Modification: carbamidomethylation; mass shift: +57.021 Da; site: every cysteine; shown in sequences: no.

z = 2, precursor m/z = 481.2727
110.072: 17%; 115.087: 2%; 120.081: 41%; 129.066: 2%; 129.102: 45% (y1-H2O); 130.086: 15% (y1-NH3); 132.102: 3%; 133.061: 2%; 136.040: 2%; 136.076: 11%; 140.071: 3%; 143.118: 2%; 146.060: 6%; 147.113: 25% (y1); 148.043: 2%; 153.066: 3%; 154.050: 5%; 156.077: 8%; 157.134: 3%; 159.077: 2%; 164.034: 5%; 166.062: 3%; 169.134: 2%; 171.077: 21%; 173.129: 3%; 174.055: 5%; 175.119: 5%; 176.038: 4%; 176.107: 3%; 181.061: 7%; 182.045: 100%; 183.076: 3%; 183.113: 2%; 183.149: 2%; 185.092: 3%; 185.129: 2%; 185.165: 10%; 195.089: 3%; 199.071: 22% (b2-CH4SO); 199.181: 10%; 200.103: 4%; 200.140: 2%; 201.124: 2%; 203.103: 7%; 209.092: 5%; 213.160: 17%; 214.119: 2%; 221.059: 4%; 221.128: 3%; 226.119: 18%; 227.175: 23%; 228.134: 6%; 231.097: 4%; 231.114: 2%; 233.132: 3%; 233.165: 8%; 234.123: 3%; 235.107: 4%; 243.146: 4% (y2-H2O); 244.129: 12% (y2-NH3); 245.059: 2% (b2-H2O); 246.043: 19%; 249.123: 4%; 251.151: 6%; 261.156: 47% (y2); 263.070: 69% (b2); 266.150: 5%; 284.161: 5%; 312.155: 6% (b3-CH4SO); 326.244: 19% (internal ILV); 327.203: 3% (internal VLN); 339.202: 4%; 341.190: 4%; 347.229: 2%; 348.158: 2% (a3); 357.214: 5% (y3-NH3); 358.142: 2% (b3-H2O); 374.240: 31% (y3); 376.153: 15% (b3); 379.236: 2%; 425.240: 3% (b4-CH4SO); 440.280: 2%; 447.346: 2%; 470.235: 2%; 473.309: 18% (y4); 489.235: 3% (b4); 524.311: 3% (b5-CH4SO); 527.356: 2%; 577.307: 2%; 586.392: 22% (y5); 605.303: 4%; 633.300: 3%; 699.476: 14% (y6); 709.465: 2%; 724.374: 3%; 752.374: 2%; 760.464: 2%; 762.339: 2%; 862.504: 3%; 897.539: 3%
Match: DM[Oxidation]ILVLNK
Assignment confidence: 99%
Other contenders: none
Molecular formula: C42H76N10O13S
Calculated monoisotopic mass: 960.5314 Da
Neutral mass: 960.531 Da
Order not fixed by the main ion series: D1-M2

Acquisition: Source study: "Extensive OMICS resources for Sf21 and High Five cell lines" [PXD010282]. The study's record names Spodoptera frugiperda and Trichoplusia ni. Sample details: strain: Sf21; material: cells; extract: tryptic peptides, high pH reversed-phase prefractionated; method: MaxQuant Andromeda peak list, HCD FTMS. The peptides come from proteins digested with trypsin. Multiply charged fragments may be listed at their singly charged m/z, since the data were charge-deconvoluted.